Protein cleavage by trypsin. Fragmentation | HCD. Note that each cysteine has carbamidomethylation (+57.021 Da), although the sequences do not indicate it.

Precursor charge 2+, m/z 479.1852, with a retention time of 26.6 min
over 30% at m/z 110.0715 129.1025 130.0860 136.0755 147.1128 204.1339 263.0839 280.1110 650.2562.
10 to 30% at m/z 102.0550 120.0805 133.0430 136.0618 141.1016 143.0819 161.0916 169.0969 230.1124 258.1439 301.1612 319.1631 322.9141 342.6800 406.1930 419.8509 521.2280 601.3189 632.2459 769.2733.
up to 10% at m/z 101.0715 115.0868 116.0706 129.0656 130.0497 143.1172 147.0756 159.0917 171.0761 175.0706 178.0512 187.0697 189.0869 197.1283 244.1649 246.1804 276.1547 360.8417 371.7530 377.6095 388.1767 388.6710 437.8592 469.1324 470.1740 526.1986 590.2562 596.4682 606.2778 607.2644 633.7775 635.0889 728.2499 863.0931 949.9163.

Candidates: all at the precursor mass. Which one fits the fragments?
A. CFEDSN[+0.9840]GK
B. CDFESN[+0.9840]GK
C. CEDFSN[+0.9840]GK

Candidate A. The number of matched b and y ions is 6 for A, 4 for B and 4 for C.

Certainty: 99%
Interpreted peaks: immonium E 102.0550 | immonium F 120.0805 | y1-H2O 129.1025 | y1-NH3 130.0860 | a1 133.0430 | y1 147.1128 | y2 204.1339 | a2 280.1110 | y3 319.1631 | y4-H2O 388.1767 | y4 406.1930 | parent-H2O++ 470.1740 | y5 521.2280 | y6-H2O 632.2459 | y6 650.2562